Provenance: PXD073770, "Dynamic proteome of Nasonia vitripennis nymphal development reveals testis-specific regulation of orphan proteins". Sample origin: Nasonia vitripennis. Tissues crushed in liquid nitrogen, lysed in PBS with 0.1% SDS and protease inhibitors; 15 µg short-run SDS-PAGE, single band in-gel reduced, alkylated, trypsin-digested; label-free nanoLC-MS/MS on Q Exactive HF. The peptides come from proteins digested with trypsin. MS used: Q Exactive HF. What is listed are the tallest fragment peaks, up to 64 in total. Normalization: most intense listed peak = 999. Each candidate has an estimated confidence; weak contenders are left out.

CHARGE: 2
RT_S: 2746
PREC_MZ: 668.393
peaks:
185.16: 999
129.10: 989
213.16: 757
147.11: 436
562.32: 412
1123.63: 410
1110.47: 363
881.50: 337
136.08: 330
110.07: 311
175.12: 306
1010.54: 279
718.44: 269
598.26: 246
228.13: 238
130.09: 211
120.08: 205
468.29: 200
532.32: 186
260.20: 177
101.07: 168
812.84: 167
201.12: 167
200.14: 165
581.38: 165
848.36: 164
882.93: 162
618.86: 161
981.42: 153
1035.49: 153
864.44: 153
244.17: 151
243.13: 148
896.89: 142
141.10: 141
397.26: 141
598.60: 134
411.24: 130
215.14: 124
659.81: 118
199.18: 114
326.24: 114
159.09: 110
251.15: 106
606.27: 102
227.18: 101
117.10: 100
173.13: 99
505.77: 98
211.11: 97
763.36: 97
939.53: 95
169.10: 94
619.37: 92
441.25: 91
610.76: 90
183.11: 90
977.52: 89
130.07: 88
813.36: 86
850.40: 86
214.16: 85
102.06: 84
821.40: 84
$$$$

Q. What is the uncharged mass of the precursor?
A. 1334.771 Da, found by subtracting 1.00728 from the m/z and multiplying the difference by 2.

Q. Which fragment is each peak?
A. 102.06 -> imm(E), 110.07 -> imm(H), 129.10 -> y1-18, 130.09 -> y1-17, 136.08 -> imm(Y), 147.11 -> y1, 185.16 -> a2, 199.18 -> LL-28 internal, 213.16 -> b2, 214.16 -> b2 isotope, 215.14 -> LE-28 internal, 227.18 -> LL internal, 243.13 -> LE internal, 251.15 -> HL internal, 260.20 -> y2, 326.24 -> b3, 397.26 -> y3, 441.25 -> y7^2, 468.29 -> y4, 505.77 -> y8^2, 562.32 -> y9^2, 581.38 -> y5, 618.86 -> y10^2, 718.44 -> y6, 881.50 -> y7, 939.53 -> b8, 1010.54 -> y8, 1123.63 -> y9

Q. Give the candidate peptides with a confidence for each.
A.
1. VLLEYHLAHLK (prob. 0.99)

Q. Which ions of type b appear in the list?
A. b2, b3 and b8.